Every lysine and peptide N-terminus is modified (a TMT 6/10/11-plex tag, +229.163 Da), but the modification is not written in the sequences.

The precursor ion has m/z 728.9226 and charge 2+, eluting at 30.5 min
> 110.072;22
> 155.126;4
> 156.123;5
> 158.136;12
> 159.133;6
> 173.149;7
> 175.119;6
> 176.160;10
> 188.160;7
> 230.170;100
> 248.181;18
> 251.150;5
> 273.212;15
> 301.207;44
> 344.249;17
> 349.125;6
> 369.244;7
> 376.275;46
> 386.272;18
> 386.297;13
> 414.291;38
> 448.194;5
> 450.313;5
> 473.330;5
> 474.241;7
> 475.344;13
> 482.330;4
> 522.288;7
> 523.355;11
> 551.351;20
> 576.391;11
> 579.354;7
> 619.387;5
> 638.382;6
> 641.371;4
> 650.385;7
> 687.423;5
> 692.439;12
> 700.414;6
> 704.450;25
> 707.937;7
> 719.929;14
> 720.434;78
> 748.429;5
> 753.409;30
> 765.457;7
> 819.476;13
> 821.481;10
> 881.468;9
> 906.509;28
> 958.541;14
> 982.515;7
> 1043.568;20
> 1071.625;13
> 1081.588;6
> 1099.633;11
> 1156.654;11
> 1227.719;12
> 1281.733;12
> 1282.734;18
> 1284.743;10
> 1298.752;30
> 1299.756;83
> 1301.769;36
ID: ALHSDQTVK (confidence 99%)
Calculated monoisotopic mass: 1455.8451 Da; Mass error: -9.9 ppm; Bonds covered: 8 of 8; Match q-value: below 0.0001; Protein match: Cardiomyopathy-associated protein 5 (CMYA5, A0A3Q2HGQ7); Residues: 2146-2154
Fragment ions: {"110.072": "Imm-H", "230.170": "intact tag", "251.150": "internal-LH", "273.212": "a(1)", "301.207": "b(1)", "376.275": "y(1)", "386.297": "a(2)", "414.291": "b(2)", "475.344": "y(2)", "522.288": "y(7)^2", "523.355": "a(3)", "551.351": "b(3)", "576.391": "y(3)", "638.382": "b(4)", "687.423": "y(4)-NH3", "704.450": "y(4)", "719.929": "precursor-H2O^2", "753.409": "b(5)", "819.476": "y(5)", "881.468": "b(6)", "906.509": "y(6)", "982.515": "b(7)", "1043.568": "y(7)", "1081.588": "b(8)", "1156.654": "y(8)"}

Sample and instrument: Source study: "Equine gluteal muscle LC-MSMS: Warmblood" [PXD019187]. The sample was obtained from Equus caballus. The sample: strain: Warmblood; material: gluteus medius muscle; mixed groups: myofibrillar myopathy and control horses in one TMT10 set; extract: RIPA buffer protein extract, tryptic peptides. Proteins were digested with trypsin. Instrument: Q Exactive HF.